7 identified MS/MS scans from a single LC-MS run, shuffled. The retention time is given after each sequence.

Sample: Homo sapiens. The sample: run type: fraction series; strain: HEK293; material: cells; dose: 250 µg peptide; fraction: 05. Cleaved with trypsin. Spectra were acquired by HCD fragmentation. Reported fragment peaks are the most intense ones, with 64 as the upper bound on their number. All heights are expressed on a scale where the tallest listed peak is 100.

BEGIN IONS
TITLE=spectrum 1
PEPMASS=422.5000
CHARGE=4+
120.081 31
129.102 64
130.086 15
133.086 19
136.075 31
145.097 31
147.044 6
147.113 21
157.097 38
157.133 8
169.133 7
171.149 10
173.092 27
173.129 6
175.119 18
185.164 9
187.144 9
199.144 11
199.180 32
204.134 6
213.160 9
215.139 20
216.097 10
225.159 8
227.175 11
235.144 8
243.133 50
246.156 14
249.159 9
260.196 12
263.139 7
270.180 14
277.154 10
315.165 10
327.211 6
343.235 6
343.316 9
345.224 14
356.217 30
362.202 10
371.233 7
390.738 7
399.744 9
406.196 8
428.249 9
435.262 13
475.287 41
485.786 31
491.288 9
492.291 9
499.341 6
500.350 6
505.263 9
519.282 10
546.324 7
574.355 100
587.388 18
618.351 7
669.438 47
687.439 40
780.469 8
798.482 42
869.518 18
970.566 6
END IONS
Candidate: LEIYVVTAEGLRPVK
Match probability: 99%
Matched peaks: 129.102 -> y1-H2O; 130.086 -> y1-NH3; 136.075 -> immonium Y; 147.113 -> y1; 215.139 -> a2; 243.133 -> b2; 327.211 -> internal GLR; 343.235 -> y3; 356.217 -> b3; 390.738 -> y7-H2O++; 399.744 -> y7++; 406.196 -> internal EIY; 435.262 -> y8++; 485.786 -> y9++; 491.288 -> a4; 505.263 -> internal EIYV; 519.282 -> b4; 618.351 -> b5; 669.438 -> y6; 780.469 -> y7-H2O; 798.482 -> y7; 869.518 -> y8; 970.566 -> y9
tR = 137.5 min

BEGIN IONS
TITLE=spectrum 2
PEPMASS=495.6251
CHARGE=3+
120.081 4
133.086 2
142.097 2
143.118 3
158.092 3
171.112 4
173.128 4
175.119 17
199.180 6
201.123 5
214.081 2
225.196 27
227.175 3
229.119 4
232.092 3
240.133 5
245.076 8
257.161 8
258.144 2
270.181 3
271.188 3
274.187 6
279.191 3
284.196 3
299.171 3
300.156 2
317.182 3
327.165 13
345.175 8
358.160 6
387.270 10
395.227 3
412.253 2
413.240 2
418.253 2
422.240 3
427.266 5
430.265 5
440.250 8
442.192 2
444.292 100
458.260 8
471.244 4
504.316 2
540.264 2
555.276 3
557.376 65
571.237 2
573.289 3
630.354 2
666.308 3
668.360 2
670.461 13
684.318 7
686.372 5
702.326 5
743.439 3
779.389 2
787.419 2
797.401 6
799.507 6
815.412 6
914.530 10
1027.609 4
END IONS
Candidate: ISGSILN(deam)ELIGLVR
Match probability: 99%
Matched peaks: 143.118 -> internal IG-CO; 158.092 -> y1-NH3; 171.112 -> internal IG; 173.128 -> a2; 175.119 -> y1; 199.180 -> internal IL-CO; 201.123 -> b2; 214.081 -> internal SGS-H2O; 227.175 -> internal IL; 229.119 -> internal LN(deam); 232.092 -> internal SGS; 240.133 -> b3-H2O; 245.076 -> internal N(deam)E; 257.161 -> y2-NH3; 258.144 -> b3; 270.181 -> internal GLV; 274.187 -> y2; 279.191 -> y5++; 284.196 -> internal LIG; 317.182 -> a4; 327.165 -> b4-H2O; 345.175 -> b4; 358.160 -> internal LN(deam)E; 387.270 -> y3; 413.240 -> internal ELIG; 427.266 -> y4-NH3; 430.265 -> a5; 440.250 -> b5-H2O; 444.292 -> y4; 458.260 -> b5; 471.244 -> internal ILN(deam)E; 557.376 -> y5; 668.360 -> b7-H2O; 670.461 -> y6; 686.372 -> b7; 787.419 -> a8; 797.401 -> b8-H2O; 799.507 -> y7; 815.412 -> b8; 914.530 -> y8; 1027.609 -> y9
tR = 207.3 min

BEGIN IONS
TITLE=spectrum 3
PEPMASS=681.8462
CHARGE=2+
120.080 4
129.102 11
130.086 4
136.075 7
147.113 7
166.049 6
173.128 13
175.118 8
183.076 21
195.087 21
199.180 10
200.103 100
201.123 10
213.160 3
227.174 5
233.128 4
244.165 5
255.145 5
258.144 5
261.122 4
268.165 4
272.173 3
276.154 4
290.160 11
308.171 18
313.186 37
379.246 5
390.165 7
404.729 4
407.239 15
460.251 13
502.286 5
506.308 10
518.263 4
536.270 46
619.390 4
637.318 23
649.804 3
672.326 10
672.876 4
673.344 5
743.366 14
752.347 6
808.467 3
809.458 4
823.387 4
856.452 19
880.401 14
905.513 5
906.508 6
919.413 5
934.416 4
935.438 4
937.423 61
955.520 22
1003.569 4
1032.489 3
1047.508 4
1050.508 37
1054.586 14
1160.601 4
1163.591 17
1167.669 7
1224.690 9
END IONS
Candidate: AQILGGAN(deam)TPYEK
Match probability: 99%
Matched peaks: 129.102 -> y1-H2O; 130.086 -> y1-NH3; 136.075 -> immonium Y; 147.113 -> y1; 183.076 -> b2-NH3; 199.180 -> internal IL-CO; 200.103 -> b2; 227.174 -> internal IL; 233.128 -> internal PY-CO; 258.144 -> y2-H2O; 261.122 -> internal PY; 276.154 -> y2; 313.186 -> b3; 390.165 -> internal PYE; 518.263 -> y4-H2O; 536.270 -> y4; 637.318 -> y5; 752.347 -> y6; 823.387 -> y7; 880.401 -> y8; 919.413 -> y9-H2O; 937.423 -> y9; 1032.489 -> y10-H2O; 1050.508 -> y10; 1163.591 -> y11
tR = 74.7 min

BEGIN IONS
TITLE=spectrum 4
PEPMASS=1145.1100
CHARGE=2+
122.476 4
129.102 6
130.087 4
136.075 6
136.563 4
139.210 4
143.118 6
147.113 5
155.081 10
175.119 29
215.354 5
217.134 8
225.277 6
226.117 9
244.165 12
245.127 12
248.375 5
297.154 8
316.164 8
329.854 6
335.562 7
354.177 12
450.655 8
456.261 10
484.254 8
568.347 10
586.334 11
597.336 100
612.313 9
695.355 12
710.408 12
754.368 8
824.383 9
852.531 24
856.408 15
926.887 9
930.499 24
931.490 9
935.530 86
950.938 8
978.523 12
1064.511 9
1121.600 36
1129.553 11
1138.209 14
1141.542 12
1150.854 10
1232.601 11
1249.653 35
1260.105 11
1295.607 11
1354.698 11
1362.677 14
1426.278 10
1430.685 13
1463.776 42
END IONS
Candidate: PFAPAGATLTIQGEPGALPQQPK
Match probability: 99%
Matched peaks: 129.102 -> y1-H2O; 130.087 -> y1-NH3; 147.113 -> y1; 155.081 -> internal PG; 217.134 -> a2; 226.117 -> internal PQ; 244.165 -> y2; 245.127 -> b2; 297.154 -> internal APAG; 316.164 -> b3; 354.177 -> internal PQQ; 456.261 -> a5; 484.254 -> b5; 597.336 -> y5; 612.313 -> b7; 695.355 -> b8-H2O; 710.408 -> y6; 930.499 -> y19-NH3++; 935.530 -> y9; 978.523 -> y20-H2O++; 1121.600 -> y11; 1249.653 -> y12; 1354.698 -> b14; 1463.776 -> y14
tR = 132.8 min

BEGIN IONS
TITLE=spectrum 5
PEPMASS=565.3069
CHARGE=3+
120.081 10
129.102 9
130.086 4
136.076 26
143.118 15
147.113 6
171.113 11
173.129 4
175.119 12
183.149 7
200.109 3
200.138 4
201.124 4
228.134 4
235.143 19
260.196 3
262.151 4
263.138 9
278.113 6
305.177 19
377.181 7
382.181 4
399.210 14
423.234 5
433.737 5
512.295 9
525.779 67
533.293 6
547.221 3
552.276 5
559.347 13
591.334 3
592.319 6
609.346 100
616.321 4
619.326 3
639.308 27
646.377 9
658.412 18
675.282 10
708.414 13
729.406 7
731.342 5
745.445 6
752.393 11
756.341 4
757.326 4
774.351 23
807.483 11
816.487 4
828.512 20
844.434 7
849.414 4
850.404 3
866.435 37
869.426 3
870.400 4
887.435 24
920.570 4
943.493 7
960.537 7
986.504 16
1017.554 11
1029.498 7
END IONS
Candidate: (carb)-DGPPHQVLVVPLHSR
Match probability: 99%
Matched peaks: 175.119 -> y1; 200.109 -> y3++; 262.151 -> y2; 305.177 -> y5++; 382.181 -> y3-NH3; 399.210 -> y3; 512.295 -> y4; 547.221 -> b5; 591.334 -> y5-H2O; 592.319 -> y5-NH3; 609.346 -> y5; 675.282 -> b6; 708.414 -> y6; 756.341 -> b7-H2O; 757.326 -> b7-NH3; 774.351 -> b7; 807.483 -> y7; 869.426 -> b8-H2O; 887.435 -> b8; 920.570 -> y8; 986.504 -> b9
tR = 96.0 min

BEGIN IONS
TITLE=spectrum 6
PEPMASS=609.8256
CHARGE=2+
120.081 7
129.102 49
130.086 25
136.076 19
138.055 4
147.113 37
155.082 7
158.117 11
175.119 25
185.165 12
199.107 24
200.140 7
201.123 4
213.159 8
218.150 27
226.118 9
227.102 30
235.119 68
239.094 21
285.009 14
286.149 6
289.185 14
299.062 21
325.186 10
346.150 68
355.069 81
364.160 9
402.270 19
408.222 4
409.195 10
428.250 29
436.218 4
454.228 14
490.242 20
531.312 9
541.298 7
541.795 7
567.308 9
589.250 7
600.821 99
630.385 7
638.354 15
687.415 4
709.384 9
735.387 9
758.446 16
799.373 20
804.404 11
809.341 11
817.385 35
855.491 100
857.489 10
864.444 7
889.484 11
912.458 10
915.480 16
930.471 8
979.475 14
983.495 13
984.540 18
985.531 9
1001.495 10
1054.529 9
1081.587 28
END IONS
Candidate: HPQ(deam)PGAVELAAK
Match probability: 99%
Matched peaks: 129.102 -> y1-H2O; 130.086 -> y1-NH3; 147.113 -> y1; 155.082 -> internal PG; 199.107 -> internal PQ(deam)-CO; 200.140 -> y2-H2O; 201.123 -> y2-NH3; 218.150 -> y2; 226.118 -> internal PGA; 227.102 -> internal PQ(deam); 235.119 -> b2; 289.185 -> y3; 325.186 -> internal PGAV; 346.150 -> b3-H2O; 364.160 -> b3; 402.270 -> y4; 409.195 -> b8++; 428.250 -> y9++; 454.228 -> internal PGAVE; 531.312 -> y5; 541.298 -> y11++; 600.821 -> precursor-H2O++; 630.385 -> y6; 758.446 -> y8; 799.373 -> b8-H2O; 817.385 -> b8; 855.491 -> y9; 912.458 -> b9-H2O; 930.471 -> b9; 983.495 -> b10-H2O; 984.540 -> y10; 1001.495 -> b10; 1054.529 -> b11-H2O; 1081.587 -> y11
tR = 50.1 min

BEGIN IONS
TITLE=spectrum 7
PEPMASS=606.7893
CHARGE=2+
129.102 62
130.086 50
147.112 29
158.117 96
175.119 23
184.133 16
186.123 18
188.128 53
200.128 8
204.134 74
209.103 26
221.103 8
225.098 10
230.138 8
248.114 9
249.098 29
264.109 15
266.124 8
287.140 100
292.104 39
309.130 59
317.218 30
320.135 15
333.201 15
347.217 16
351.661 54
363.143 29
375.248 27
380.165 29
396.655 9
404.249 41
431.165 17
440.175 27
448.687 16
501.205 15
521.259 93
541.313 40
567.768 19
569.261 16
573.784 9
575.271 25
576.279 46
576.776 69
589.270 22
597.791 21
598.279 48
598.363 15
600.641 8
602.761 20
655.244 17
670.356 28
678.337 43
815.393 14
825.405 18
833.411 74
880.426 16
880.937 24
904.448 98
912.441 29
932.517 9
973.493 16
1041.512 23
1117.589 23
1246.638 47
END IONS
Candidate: (carb)-QHAYEHSLGK
Match probability: 99%
Matched peaks: 129.102 -> y1-H2O; 130.086 -> y1-NH3; 147.112 -> y1; 186.123 -> y2-H2O; 204.134 -> y2; 209.103 -> internal HA; 225.098 -> internal HS; 292.104 -> b2-NH3; 309.130 -> b2; 317.218 -> y3; 363.143 -> b3-NH3; 380.165 -> b3; 396.655 -> b6-NH3++; 404.249 -> y4; 440.175 -> b7-NH3++; 448.687 -> b7++; 501.205 -> internal HAYE; 521.259 -> y9++; 541.313 -> y5; 597.791 -> precursor-H2O++; 598.279 -> precursor-NH3++; 655.244 -> b5-NH3; 670.356 -> y6; 815.393 -> y7-H2O; 833.411 -> y7; 904.448 -> y8; 1041.512 -> y9
tR = 34.1 min